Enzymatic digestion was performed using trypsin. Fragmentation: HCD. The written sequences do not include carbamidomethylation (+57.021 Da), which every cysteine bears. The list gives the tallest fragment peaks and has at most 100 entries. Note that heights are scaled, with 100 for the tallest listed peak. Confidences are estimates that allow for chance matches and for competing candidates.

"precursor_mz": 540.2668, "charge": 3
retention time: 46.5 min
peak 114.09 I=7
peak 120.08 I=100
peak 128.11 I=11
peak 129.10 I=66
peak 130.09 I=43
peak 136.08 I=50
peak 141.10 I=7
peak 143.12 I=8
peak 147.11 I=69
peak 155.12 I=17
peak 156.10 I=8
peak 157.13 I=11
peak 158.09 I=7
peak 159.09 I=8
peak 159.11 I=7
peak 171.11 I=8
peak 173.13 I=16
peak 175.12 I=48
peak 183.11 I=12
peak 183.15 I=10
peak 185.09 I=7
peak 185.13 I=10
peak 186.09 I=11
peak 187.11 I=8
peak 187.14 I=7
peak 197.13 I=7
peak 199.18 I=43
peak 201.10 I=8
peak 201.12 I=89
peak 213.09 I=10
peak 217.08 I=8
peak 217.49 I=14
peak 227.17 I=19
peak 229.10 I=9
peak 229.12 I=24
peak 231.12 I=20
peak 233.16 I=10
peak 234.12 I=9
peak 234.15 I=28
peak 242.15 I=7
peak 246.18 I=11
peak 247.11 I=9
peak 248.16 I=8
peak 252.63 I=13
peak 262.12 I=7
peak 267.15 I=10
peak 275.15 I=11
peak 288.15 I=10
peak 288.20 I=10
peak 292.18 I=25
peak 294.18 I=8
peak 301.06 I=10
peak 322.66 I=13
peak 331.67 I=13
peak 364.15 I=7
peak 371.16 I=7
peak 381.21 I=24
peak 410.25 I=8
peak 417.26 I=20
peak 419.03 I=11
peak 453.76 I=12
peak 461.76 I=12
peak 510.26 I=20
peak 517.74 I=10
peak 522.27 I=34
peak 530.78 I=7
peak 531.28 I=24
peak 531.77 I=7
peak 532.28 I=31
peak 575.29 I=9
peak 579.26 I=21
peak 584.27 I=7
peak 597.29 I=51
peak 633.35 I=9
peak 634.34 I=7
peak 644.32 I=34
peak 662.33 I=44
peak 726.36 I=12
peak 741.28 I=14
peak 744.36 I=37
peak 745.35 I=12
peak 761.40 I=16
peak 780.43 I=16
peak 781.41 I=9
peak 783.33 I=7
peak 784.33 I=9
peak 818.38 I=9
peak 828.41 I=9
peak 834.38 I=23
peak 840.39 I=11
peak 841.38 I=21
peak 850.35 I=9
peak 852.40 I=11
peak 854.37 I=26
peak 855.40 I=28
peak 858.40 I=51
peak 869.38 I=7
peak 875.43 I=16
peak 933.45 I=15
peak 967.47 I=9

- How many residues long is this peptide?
  14 residues long.

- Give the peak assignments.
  {"imm F": 120.08, "y1-H2O": 129.10, "y1-NH3": 130.09, "y1": 147.11, "b1": 155.12, "y2": 234.15, "b4^2+": 252.63, "b2-NH3": 275.15, "b5^2+": 288.15, "b2": 292.18, "b6-H2O^2+": 322.66, "b6^2+": 331.67, "FSE internal": 364.15, "PDAS internal": 371.16, "y3": 381.21, "y4": 510.26, "b5": 575.29, "y5": 597.29, "b6-H2O": 644.32, "b6": 662.33, "y6": 744.36, "b7": 761.40, "y7-H2O": 840.39, "y7-NH3": 841.38, "y7": 858.40, "b8": 875.43}

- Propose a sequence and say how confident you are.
  [Delta:H(2)C(2)]-KHPDASVNFSEFSK
Confidence in the match: 90%
Other candidates: none

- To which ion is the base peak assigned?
  The signal at m/z 120.08 corresponds to imm F, namely the immonium ion of phenylalanine.

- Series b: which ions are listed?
  b1, b2, b4, b5, b6, b7 and b8.